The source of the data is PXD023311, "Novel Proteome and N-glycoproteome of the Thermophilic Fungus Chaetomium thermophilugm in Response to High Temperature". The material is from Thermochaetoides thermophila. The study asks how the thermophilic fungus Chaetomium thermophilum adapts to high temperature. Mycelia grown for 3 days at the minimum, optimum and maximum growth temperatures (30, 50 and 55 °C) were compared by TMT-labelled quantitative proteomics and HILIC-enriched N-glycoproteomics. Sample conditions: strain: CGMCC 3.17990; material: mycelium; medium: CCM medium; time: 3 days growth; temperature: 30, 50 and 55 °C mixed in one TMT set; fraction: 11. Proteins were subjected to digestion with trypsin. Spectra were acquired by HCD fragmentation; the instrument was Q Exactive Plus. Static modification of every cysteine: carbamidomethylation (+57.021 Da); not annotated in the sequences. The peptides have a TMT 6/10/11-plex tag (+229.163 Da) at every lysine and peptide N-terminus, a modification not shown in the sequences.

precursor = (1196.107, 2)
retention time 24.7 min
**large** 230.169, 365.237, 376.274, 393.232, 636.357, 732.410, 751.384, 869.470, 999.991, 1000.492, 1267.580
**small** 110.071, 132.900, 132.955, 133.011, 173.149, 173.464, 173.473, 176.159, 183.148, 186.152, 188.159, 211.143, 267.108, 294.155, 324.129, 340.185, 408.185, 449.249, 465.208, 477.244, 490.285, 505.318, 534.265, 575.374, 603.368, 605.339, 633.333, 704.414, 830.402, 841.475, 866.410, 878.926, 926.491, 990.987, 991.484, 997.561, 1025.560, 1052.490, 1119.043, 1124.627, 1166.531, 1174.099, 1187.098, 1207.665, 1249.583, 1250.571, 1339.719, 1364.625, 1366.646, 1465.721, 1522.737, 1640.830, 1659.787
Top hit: YPIEHGVVTNWDDMEK, 0.99
Molecular formula: C102[13C]8H165N23[15N]2O32S | Calculated monoisotopic mass: 2390.1982 Da | Matched intensity: 91% | Backbone bonds with an ion: 15 of 15 | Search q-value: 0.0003 | Protein match: Actin (CTHT_0062070, G0SE15) | Location: 69-84 | Neutral mass: 2390.199 Da
Assigned peaks: y1 +K (376.274), y2 +E (505.318), y3 +M (636.357), y4 +D (751.384), y5 +D (866.410), y6 +W (1052.490), y7 +N (1166.531), y8 +T (1267.580), y9 +V (1366.646), y10 +V (1465.721), y11 +G (1522.737), y12 +H (1659.787), y12++ (830.402), y15++ +PIE (999.991), b1 +Y (393.232), b2 +P (490.285), b3 +I (603.368), b4 +E (732.410), b5 +H (869.470), b6 +G (926.491), b7 +V (1025.560), b8 +V (1124.627), b10 +TN (1339.719), b12 +WD (1640.830), y15-H2O++ (990.987), y15-NH3++ (991.484), b9-H2O (1207.665), a1 (365.237), a3 (575.374), a4 (704.414), a5 (841.475), a7 (997.561), prec-H2O++ (1187.098), PI-CO internal (183.148), PI internal (211.143), EH internal (267.108), HGV internal (294.155), EHG internal (324.129), PIE internal (340.185), PIEH internal (477.244), PIEHG internal (534.265), PIEHGV internal (633.333), immonium H (110.071), whole tag (230.169), y15++ 13C (1000.492)